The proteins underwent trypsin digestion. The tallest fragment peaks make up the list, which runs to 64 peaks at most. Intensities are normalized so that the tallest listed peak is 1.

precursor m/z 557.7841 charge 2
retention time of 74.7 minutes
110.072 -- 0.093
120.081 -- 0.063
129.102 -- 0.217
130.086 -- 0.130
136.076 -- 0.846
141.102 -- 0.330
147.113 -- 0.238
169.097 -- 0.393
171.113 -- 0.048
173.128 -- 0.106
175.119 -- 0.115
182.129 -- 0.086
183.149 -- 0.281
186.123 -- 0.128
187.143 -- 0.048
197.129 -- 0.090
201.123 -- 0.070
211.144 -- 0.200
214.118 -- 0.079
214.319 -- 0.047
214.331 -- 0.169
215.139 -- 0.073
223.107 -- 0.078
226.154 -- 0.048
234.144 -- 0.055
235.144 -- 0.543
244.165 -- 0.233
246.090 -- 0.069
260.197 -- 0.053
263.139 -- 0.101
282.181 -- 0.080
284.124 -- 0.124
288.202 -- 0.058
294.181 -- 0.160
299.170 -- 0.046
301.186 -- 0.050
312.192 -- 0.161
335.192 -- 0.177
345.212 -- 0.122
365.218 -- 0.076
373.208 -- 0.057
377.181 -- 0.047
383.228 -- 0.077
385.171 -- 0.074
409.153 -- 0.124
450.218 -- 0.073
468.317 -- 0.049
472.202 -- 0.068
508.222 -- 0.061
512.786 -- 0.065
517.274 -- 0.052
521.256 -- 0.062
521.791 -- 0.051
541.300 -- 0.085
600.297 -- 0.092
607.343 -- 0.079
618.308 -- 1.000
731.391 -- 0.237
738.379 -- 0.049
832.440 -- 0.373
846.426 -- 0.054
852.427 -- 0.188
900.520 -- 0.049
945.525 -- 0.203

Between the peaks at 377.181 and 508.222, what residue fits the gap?
They sit 131.041 apart, and that matches methionine (M) (residue mass 131.040).

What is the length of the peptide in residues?
A total of 9 residues.

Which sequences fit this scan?
* YVNMYVTPK, probability 0.99

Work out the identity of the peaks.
[(129.102, "y1-H2O"), (130.086, "y1-NH3"), (136.076, "immonium Y"), (147.113, "y1"), (226.154, "y2-H2O"), (235.144, "a2"), (244.165, "y2"), (263.139, "b2"), (345.212, "y3"), (377.181, "b3"), (409.153, "int. NMY"), (508.222, "b4"), (607.343, "y5"), (738.379, "y6"), (852.427, "y7")]

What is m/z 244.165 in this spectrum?
The ion y2 gives the peak at m/z 244.165; it corresponds to the last 2 residues (PK), charge 1+.

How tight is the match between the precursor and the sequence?
Expected m/z 557.7837; deviation +0.7 ppm.